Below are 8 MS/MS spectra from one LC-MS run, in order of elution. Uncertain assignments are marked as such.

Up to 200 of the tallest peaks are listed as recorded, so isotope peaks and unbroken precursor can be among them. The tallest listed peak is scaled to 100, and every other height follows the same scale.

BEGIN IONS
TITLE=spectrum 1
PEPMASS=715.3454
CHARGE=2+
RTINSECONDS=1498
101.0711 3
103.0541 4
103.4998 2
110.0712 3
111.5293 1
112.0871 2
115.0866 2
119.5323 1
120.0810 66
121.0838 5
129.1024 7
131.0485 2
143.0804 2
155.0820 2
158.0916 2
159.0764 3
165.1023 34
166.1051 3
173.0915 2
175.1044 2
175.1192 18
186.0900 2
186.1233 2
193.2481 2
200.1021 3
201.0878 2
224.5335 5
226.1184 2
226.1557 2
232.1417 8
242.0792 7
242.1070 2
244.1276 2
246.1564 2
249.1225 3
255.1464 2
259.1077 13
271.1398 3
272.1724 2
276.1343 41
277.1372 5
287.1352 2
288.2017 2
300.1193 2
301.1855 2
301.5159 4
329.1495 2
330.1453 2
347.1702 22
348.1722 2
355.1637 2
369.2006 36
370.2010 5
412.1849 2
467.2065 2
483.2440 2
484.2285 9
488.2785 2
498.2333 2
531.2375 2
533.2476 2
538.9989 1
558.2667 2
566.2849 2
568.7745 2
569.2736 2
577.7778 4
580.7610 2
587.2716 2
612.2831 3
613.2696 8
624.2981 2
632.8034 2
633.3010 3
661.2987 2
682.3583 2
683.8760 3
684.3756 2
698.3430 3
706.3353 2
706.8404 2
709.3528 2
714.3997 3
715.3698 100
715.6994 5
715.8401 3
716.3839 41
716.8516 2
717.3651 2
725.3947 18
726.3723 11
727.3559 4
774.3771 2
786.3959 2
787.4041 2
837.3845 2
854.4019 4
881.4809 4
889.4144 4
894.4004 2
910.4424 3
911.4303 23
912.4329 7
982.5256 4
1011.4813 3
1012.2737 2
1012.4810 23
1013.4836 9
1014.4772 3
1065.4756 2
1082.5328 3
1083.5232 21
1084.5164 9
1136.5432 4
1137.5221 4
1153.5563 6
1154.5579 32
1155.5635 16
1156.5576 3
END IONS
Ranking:
  FQAATGQLEN[+0.9840]HGR (0.99)
Explained intensity: 55% | Backbone bonds with an ion: 10 of 12 | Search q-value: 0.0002 | Protein: Large ribosomal subunit protein uL29 (rpmC, A0ABY6IA89) | Protein's organism: Streptomyces peucetius
Peak annotations: 175.1192 y1+; 232.1417 y2+; 369.2006 y3+; 484.2285 y4+; 613.2696 y5+; 854.4019 y7+; 911.4303 y8+; 1012.4810 y9+; 1083.5232 y10+; 1154.5579 y11+; 577.7778 y11++; 276.1343 b2+; 347.1702 b3+; 158.0916 y1-NH3+; 467.2065 y4-NH3+; 355.1637 y6-NH3++; 837.3845 y7-NH3+; 894.4004 y8-NH3+; 498.2333 y9-NH3++; 533.2476 y10-H2O++; 1136.5432 y11-H2O+; 1137.5221 y11-NH3+; 568.7745 y11-H2O++; 632.8034 y12-H2O++; 633.3010 y12-NH3++; 259.1077 b2-NH3+; 330.1453 b3-NH3+; 558.2667 b6-H2O+; 706.3353 parent-H2O++; 115.0866 AA-CO internal; 143.0804 AA internal; 155.0820 AT-H2O internal; 159.0764 TG internal; 173.0915 AT internal; 200.1021 QA internal; 226.1184 AAT-H2O internal; 244.1276 AAT internal; 271.1398 QAA internal; 287.1352 TGQ internal; 101.0711 Imm-Q; 110.0712 Imm-H; 112.0871 Imm-R-NH3; 120.0810 Imm-F; 121.0838 Imm-F M+1; 277.1372 b2+ M+1; 348.1722 b3+ M+1; 370.2010 y3+ M+1; 569.2736 y11-H2O++ M+1; 706.8404 parent-H2O++ M+1; 912.4329 y8+ M+1; 1013.4836 y9+ M+1; 1155.5635 y11+ M+1; 1156.5576 y11+ M+2

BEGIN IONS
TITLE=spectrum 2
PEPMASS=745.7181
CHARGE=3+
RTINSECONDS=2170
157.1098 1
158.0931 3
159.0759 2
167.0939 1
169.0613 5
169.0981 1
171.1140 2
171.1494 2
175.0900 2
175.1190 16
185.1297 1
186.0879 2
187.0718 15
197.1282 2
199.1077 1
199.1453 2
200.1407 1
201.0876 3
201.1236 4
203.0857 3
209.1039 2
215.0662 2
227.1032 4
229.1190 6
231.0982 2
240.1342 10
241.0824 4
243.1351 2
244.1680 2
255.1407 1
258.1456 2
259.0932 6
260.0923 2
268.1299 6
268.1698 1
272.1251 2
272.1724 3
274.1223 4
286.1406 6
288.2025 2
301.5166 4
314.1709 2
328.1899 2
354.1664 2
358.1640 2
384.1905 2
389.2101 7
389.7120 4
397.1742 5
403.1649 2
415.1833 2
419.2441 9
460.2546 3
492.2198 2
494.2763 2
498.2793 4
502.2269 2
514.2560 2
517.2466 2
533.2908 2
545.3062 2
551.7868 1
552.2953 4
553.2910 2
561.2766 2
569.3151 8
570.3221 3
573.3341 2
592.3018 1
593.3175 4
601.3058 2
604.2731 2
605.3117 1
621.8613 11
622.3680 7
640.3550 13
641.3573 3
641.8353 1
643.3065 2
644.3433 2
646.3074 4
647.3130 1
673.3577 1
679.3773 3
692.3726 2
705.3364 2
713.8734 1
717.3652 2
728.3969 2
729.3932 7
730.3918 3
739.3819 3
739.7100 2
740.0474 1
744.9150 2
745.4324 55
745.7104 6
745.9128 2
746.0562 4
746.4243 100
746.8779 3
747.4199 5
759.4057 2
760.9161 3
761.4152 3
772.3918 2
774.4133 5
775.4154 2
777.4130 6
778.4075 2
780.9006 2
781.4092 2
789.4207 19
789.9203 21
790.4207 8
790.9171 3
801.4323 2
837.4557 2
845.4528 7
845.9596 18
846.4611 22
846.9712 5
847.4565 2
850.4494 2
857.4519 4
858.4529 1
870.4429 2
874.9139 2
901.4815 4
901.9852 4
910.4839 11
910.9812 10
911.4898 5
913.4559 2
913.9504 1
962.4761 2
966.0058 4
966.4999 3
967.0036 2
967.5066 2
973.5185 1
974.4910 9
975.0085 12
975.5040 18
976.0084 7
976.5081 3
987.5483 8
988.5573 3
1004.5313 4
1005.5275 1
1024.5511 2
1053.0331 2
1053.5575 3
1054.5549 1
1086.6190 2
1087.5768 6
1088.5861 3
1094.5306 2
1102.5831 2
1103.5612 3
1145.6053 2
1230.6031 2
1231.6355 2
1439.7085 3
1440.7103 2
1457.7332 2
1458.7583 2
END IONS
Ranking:
  EGVEELGYDRVPLHAAHSVR at M+1 (0.99)
Explained intensity: 50% | Backbone bonds with an ion: 15 of 19 | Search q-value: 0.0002
Peak annotations: 175.1190 y1+; 498.2793 y4+; 569.3151 y5+; 640.3550 y6+; 777.4130 y7+; 389.2101 y7++; 987.5483 y9+; 494.2763 y9++; 1086.6190 y10+; 621.8613 y11++; 679.3773 y12++; 760.9161 y13++; 789.4207 y14++; 845.9596 y15++; 910.4839 y16++; 975.0085 y17++; 1024.5511 y18++; 187.0718 b2+; 286.1406 b3+; 415.1833 b4+; 1457.7332 b13+; 157.1098 y1-H2O+; 158.0931 y1-NH3+; 552.2953 y5-NH3+; 759.4057 y7-H2O+; 780.9006 y14-NH3++; 837.4557 y15-NH3++; 901.4815 y16-H2O++; 966.0058 y17-H2O++; 169.0613 b2-H2O+; 268.1299 b3-H2O+; 397.1742 b4-H2O+; 1439.7085 b13-H2O+; 159.0759 a2+; 258.1456 a3+; 739.3819 parent-H2O+++; 171.1140 LG internal; 197.1282 VP internal; 201.1236 VE-CO internal; 209.1039 HA internal; 229.1190 VE internal; 231.0982 EE-CO internal; 241.0824 EE-H2O internal; 243.1351 EL internal; 259.0932 EE internal; 358.1640 VEE internal; 419.2441 PLHA internal; 492.2198 GYDR internal; 389.7120 y7++ M+1; 570.3221 y5+ M+1; 622.3680 y11++ M+1; 641.3573 y6+ M+1; 739.7100 parent-H2O+++ M+1; 740.0474 parent-H2O+++ M+2; 761.4152 y13++ M+1; 781.4092 y14-NH3++ M+1; 789.9203 y14++ M+1; 790.4207 y14++ M+2; 790.9171 y14++ M+3; 846.4611 y15++ M+1; 901.9852 y16-H2O++ M+1; 910.9812 y16++ M+1; 911.4898 y16++ M+2; 966.4999 y17-H2O++ M+1; 967.0036 y17-H2O++ M+2; 967.5066 y17-H2O++ M+3; 975.5040 y17++ M+1; 976.0084 y17++ M+2; 976.5081 y17++ M+3; 988.5573 y9+ M+1; 1440.7103 b13-H2O+ M+1

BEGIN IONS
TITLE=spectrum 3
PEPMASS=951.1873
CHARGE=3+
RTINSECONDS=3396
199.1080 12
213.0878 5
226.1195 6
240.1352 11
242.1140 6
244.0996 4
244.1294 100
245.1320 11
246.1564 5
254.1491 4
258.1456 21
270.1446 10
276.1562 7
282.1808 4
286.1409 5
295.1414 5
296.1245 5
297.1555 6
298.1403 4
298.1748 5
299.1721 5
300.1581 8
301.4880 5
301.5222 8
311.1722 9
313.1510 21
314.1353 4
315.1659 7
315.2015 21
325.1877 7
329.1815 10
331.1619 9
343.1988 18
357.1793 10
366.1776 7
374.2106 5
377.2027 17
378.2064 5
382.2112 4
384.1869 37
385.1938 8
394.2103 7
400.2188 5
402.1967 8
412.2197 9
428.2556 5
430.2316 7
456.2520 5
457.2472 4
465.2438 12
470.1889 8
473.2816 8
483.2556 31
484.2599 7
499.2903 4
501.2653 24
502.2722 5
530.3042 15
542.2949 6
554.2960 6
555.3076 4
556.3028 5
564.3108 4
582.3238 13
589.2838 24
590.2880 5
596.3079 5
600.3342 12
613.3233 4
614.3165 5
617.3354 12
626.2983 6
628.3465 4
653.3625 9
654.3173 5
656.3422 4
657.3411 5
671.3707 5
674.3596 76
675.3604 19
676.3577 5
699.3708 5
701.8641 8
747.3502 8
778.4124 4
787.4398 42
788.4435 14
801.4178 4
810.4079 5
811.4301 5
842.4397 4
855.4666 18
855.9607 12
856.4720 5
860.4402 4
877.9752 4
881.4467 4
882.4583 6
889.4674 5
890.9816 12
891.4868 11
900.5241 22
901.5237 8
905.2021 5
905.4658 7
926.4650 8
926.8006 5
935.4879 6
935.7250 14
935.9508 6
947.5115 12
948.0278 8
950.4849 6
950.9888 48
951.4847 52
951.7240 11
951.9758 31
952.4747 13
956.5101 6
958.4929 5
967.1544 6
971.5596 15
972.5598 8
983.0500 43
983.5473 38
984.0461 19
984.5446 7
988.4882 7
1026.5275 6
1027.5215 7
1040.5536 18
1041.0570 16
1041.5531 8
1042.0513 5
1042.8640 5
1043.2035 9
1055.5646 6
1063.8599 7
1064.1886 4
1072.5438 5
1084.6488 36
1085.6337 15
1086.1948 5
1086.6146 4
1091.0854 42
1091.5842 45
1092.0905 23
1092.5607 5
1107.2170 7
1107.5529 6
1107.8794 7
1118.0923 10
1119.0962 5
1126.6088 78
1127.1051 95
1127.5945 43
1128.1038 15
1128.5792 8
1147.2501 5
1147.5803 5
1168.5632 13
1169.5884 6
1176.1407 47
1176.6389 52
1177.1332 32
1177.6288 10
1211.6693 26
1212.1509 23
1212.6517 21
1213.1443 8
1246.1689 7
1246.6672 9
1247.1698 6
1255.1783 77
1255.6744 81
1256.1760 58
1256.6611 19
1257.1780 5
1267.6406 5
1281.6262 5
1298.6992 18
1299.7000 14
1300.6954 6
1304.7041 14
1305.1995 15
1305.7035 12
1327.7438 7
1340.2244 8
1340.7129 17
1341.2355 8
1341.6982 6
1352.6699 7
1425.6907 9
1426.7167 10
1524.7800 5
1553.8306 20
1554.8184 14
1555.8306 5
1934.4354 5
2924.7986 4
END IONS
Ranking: none found

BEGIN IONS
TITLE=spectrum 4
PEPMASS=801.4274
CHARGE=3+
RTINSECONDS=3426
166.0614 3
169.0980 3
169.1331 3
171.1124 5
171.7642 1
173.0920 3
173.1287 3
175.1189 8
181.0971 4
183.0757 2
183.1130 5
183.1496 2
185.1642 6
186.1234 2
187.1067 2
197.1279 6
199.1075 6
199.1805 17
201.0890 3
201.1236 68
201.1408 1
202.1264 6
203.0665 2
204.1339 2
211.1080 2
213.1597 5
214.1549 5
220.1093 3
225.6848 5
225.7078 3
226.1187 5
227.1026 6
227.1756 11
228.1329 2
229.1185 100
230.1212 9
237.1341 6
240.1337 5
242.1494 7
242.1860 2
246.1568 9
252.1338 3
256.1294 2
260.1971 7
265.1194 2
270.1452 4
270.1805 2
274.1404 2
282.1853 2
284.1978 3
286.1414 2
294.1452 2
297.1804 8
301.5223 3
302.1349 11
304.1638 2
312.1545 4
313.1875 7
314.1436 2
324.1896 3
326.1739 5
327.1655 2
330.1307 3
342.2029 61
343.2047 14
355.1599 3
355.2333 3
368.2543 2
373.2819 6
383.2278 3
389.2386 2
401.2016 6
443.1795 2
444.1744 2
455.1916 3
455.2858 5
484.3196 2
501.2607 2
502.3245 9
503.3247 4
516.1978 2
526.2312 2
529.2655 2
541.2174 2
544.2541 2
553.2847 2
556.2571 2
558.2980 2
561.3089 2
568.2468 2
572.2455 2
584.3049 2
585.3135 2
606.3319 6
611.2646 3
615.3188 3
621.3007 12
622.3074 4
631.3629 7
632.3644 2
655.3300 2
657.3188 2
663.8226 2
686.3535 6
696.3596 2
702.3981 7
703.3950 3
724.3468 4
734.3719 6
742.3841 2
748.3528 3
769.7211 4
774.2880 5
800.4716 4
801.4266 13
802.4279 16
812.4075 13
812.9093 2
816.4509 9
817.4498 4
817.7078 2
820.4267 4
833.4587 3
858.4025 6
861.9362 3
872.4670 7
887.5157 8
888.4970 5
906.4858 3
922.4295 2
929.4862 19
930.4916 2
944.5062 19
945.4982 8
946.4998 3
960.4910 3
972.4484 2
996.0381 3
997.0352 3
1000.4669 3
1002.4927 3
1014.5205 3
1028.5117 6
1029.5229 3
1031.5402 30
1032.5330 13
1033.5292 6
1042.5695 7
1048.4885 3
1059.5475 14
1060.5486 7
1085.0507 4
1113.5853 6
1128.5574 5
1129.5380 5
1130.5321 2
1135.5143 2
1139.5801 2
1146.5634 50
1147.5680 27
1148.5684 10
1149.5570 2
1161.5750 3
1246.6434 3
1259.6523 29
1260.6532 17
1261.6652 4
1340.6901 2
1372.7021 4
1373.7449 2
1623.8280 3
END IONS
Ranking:
  LKLDGDGDAYLLVGLGDAGSGAPAR at M+1 (0.45)
Peak annotations: 175.1189 y1+; 246.1568 y2+; 558.2980 y6+; 615.3188 y7+; 686.3535 y8+; 401.2016 y9++; 858.4025 y10+; 1028.5117 y12+; 242.1860 b2+; 1048.4885 b10+; 1161.5750 b11+; 1373.7449 b13+; 169.1331 b3-H2O++; 1029.5229 y12+ M+1

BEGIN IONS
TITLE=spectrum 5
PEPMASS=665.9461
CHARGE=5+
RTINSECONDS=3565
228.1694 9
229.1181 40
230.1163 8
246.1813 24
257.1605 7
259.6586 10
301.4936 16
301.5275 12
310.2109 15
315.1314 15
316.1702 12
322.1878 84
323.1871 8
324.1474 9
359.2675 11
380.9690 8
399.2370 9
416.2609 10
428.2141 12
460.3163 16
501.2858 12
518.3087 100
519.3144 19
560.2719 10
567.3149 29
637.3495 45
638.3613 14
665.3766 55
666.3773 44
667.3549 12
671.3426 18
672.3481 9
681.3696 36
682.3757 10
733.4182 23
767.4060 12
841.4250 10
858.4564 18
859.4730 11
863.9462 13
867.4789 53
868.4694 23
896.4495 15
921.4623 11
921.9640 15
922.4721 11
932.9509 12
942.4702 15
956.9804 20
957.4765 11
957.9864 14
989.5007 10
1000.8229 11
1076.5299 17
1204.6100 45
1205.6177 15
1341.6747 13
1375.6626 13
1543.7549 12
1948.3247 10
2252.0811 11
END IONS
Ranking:
  LVLDAGAIKDDHTLAYTWHGADEVSWTLVK at M+1 (0.60)
Peak annotations: 246.1813 y2+; 359.2675 y3+; 460.3163 y4+; 733.4182 y6+; 1204.6100 y11+; 1341.6747 y12+; 671.3426 y12++; 896.4495 y15++; 767.4060 b15++; 989.5007 b27+++; 228.1694 y2-H2O+; 1205.6177 y11+ M+1

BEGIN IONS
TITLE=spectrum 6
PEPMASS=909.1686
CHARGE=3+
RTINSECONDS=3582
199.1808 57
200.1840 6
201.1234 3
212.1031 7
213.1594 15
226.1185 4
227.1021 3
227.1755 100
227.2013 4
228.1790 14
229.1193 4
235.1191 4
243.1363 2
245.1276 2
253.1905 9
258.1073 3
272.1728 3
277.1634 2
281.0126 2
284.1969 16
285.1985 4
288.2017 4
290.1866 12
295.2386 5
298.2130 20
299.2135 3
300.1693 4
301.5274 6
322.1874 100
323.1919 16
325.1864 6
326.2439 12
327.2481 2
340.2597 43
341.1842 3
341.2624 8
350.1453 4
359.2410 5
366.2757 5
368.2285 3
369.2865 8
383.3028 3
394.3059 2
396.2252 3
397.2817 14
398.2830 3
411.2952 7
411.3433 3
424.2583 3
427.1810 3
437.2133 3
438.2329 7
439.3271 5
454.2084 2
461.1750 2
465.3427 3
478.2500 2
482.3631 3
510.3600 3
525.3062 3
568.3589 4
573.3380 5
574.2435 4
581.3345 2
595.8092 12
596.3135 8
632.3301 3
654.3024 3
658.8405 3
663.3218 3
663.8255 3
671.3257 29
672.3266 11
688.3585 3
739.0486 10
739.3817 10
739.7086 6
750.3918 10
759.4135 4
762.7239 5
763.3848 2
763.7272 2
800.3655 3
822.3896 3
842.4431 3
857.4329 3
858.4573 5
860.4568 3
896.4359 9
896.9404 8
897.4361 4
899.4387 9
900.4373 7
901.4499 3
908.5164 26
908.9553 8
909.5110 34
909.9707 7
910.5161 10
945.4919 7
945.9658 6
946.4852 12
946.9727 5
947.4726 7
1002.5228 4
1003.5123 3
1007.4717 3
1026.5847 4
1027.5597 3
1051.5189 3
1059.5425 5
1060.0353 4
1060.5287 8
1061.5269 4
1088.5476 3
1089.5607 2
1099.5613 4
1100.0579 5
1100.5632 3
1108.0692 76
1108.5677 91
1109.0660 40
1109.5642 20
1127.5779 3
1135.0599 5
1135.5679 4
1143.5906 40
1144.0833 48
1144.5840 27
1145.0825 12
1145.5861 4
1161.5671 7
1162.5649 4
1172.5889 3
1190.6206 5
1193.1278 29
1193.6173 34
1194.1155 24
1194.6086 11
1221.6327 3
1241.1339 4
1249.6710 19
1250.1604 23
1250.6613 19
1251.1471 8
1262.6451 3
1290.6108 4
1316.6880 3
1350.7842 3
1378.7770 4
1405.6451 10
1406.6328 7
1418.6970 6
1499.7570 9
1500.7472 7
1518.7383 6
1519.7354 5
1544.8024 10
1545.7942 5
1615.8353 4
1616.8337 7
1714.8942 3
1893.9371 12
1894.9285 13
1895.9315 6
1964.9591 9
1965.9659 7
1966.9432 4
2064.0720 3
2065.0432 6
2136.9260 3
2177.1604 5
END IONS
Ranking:
  LLLVAPNIVHVERELEVEPHDFR at M+1 (0.99)
Explained intensity: 58% | Backbone bonds with an ion: 13 of 22 | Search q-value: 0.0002
Peak annotations: 322.1874 y2+; 437.2133 y3+; 671.3257 y5+; 800.3655 y6+; 899.4387 y7+; 896.4359 y14++; 945.9658 y15++; 1002.5228 y16++; 1059.5425 y17++; 1108.0692 y18++; 1143.5906 y19++; 1193.1278 y20++; 1249.6710 y21++; 227.1755 b2+; 340.2597 b3+; 439.3271 b4+; 510.3600 b5+; 654.3024 y5-NH3+; 1099.5613 y18-NH3++; 1135.0599 y19-NH3++; 1241.1339 y21-NH3++; 199.1808 a2+; 201.1234 VE-CO internal; 212.1031 PN internal; 213.1594 LV internal; 227.1021 EP internal; 229.1193 VE internal; 235.1191 PH internal; 243.1363 EL internal; 284.1969 LVA internal; 325.1864 PNI internal; 326.2439 LLV internal; 350.1453 PHD internal; 396.2252 APNI internal; 397.2817 LLVA internal; 424.2583 PNIV internal; 200.1840 a2+ M+1; 228.1790 b2+ M+1; 285.1985 LVA internal M+1; 323.1919 y2+ M+1; 327.2481 LLV internal M+1; 341.2624 b3+ M+1; 398.2830 LLVA internal M+1; 672.3266 y5+ M+1; 896.9404 y14++ M+1; 897.4361 y14++ M+2; 900.4373 y7+ M+1; 1060.0353 y17++ M+1; 1060.5287 y17++ M+2; 1100.0579 y18-NH3++ M+1; 1100.5632 y18-NH3++ M+2; 1108.5677 y18++ M+1; 1109.0660 y18++ M+2; 1109.5642 y18++ M+3; 1135.5679 y19-NH3++ M+1; 1144.0833 y19++ M+1; 1144.5840 y19++ M+2; 1145.0825 y19++ M+3

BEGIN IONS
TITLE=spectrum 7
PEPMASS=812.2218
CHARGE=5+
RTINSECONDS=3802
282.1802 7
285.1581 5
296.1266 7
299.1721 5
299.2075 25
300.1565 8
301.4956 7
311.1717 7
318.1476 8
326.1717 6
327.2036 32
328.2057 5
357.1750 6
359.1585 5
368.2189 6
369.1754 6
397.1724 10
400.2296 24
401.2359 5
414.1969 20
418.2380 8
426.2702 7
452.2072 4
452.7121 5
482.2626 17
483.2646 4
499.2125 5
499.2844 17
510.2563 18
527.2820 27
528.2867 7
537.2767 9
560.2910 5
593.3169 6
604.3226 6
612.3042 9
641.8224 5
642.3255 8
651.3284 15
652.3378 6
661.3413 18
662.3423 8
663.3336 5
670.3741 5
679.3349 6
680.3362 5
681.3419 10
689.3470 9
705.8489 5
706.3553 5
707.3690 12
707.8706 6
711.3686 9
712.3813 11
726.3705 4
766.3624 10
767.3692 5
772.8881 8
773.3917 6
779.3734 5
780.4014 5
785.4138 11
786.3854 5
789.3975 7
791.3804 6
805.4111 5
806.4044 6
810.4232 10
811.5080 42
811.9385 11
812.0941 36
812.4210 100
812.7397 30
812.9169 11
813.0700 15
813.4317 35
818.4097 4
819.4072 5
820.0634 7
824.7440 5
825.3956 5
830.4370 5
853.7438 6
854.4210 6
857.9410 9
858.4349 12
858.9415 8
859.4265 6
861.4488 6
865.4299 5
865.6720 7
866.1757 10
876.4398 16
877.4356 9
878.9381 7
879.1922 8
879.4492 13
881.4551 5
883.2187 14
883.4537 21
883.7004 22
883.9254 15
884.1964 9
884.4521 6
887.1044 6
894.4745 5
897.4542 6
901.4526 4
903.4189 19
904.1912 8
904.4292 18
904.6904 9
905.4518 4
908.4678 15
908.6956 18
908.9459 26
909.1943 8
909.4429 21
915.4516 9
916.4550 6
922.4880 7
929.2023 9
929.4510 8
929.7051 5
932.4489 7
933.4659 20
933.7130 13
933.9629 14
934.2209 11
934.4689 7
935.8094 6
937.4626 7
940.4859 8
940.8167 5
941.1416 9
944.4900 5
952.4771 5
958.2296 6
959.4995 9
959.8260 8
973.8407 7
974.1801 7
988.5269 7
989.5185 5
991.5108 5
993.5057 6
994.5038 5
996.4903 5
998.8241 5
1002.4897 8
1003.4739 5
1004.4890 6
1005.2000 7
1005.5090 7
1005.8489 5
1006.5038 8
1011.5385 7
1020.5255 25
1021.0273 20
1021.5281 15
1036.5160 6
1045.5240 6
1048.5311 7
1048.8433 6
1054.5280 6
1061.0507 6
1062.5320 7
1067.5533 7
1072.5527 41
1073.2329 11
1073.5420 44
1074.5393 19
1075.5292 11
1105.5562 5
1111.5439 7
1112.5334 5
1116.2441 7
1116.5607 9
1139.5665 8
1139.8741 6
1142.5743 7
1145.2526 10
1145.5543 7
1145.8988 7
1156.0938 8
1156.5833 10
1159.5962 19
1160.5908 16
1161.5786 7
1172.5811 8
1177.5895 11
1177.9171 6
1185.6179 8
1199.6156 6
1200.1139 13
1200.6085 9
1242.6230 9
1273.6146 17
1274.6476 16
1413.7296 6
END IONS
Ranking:
  GIENIPSEGGALVVANHSGTLPLDGLMLQVAVHDNHPAGR at M+1 (0.80)
  GIENIPSEGGALVVAN[+0.9840]HSGTLPLDGLMLQVAVHDNHPAGR (0.10)
Either deamidation, or the instrument picked a heavier isotope.
Peak annotations, taking the likeliest candidate: 400.2296 y4+; 651.3284 y6+; 326.1717 y6++; 766.3624 y7+; 903.4189 y8+; 452.2072 y8++; 1002.4897 y9+; 1073.5420 y10+; 1172.5811 y11+; 1413.7296 y13+; 707.3690 y13++; 772.8881 y14++; 857.9410 y16++; 915.4516 y17++; 1020.5255 y19++; 1156.0938 y22++; 1199.6156 y23++; 940.4859 y27+++; 300.1565 b3+; 414.1969 b4+; 527.2820 b5+; 711.3686 b7+; 952.4771 b20++; 1200.1139 b25++; 641.8224 y12-H2O++; 642.3255 y12-NH3++; 1011.5385 y19-H2O++; 397.1724 b4-NH3+; 510.2563 b5-NH3+; 1048.5311 b22-H2O++; 1105.5562 b23-NH3++; 499.2844 a5+; 285.1581 VAN internal; 299.1721 QVA internal; 357.1750 IEN internal; 499.2125 PSEGGA internal; 401.2359 y4+ M+1; 452.7121 y8++ M+1; 528.2867 b5+ M+1; 652.3378 y6+ M+1; 707.8706 y13++ M+1; 767.3692 y7+ M+1; 773.3917 y14++ M+1; 858.4349 y16++ M+1; 858.9415 y16++ M+2; 904.4292 y8+ M+1; 940.8167 y27+++ M+1; 1021.0273 y19++ M+1; 1021.5281 y19++ M+2; 1074.5393 y10+ M+1; 1200.6085 b25++ M+1

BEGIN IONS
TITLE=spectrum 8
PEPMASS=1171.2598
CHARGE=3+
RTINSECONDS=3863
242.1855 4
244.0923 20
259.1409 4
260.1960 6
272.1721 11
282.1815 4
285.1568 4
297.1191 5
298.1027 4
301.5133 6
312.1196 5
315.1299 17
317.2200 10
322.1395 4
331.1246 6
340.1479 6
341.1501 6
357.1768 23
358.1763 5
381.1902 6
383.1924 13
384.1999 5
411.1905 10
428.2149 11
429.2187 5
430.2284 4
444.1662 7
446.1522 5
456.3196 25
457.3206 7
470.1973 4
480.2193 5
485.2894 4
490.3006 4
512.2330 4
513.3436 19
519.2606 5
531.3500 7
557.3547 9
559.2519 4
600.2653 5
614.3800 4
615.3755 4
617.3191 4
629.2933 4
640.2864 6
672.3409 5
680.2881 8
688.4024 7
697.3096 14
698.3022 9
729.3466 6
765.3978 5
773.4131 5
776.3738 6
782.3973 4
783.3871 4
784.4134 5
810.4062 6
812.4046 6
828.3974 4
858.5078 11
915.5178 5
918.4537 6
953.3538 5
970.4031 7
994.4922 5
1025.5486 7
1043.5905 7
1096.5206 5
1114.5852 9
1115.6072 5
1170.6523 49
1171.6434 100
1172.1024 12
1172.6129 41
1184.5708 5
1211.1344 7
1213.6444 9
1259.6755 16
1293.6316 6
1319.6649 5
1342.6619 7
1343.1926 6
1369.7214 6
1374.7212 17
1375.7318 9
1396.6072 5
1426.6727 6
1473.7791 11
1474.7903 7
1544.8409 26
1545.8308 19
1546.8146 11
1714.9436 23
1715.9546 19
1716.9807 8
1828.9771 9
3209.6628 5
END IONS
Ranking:
  INEAEGTITYFDSENIGIAVDSEK[+57.0215]GLMTPVIK (0.30)
  INEAEGTITYFDSENIGIAVDSE[+57.0215]KGLMTPVIK (0.05)
The fragments leave the site open.
Peak annotations, taking the likeliest candidate: 260.1960 y2+; 456.3196 y4+; 557.3547 y5+; 688.4024 y6+; 858.5078 y8+; 1259.6755 y11+; 1374.7212 y12+; 1473.7791 y13+; 1544.8409 y14+; 1714.9436 y16+; 1342.6619 y24++; 357.1768 b3+; 428.2149 b4+; 828.3974 b8+; 242.1855 y2-H2O+; 340.1479 b3-NH3+; 411.1905 b4-NH3+; 697.3096 b7-H2O+; 698.3022 b7-NH3+; 810.4062 b8-H2O+; 285.1568 NIG internal; 297.1191 NEA-H2O internal; 315.1299 NEA internal; 331.1246 SEN internal; 446.1522 DSEN internal; 358.1763 b3+ M+1; 429.2187 b4+ M+1; 457.3206 y4+ M+1; 1375.7318 y12+ M+1; 1474.7903 y13+ M+1; 1715.9546 y16+ M+1

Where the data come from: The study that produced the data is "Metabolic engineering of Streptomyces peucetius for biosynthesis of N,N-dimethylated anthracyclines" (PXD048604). Species: Streptomyces peucetius subsp. caesius. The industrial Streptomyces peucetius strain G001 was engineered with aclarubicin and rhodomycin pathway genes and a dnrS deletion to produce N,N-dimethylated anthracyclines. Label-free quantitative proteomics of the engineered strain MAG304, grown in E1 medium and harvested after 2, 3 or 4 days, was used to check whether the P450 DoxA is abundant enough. The digest was prepared with trypsin. Fragmentation: HCD; instrument: Q Exactive HF.